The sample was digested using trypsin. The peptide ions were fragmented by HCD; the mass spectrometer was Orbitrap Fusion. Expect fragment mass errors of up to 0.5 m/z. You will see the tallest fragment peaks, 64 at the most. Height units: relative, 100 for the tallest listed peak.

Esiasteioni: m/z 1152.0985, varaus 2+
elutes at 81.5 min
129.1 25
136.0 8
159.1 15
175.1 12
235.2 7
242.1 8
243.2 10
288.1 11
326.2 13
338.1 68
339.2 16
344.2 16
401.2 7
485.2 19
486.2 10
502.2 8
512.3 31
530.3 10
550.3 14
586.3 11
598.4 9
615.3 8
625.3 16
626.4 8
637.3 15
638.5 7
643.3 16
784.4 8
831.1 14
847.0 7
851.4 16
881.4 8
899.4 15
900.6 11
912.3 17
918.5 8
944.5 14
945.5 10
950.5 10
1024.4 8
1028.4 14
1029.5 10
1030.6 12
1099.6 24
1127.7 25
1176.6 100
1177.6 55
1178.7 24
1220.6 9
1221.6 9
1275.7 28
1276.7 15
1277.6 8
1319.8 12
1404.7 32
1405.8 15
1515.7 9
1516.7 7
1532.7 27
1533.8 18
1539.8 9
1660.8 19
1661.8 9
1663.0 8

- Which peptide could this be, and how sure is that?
  ELTWLKQEVPEVTLSPDYR
Confidence in the match: 99%

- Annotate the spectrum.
  136.0 immonium Y, 159.1 immonium W, 175.1 y1, 243.2 b2, 326.2 b3-H2O, 338.1 y2, 344.2 b3, 502.2 a4, 512.3 b4-H2O, 530.3 b4, 550.3 y4, 615.3 a5, 625.3 b5-H2O, 626.4 b5-H2O isotope, 637.3 y5, 643.3 b5, 831.1 y14++, 851.4 y7, 881.4 b7-H2O, 899.4 b7, 900.6 b7 isotope, 950.5 y8, 1028.4 b8, 1029.5 b8 isotope, 1099.6 a9, 1127.7 b9, 1176.6 y10, 1177.6 y10 isotope, 1275.7 y11, 1276.7 y11 isotope, 1404.7 y12, 1405.8 y12 isotope, 1532.7 y13, 1533.8 y13 isotope, 1660.8 y14, 1661.8 y14 isotope

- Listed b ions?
  b2, b3, b4, b5, b7, b8 and b9.

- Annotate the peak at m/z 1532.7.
  m/z 1532.7: y13, the last 13 residues (QEVPEVTLSPDYR), charge 1+.

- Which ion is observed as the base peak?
  m/z 1176.6 corresponds to y10, i.e. the last 10 residues (PEVTLSPDYR), charge 1+.

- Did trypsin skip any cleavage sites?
  The chain stayed uncut after K6, which makes 1.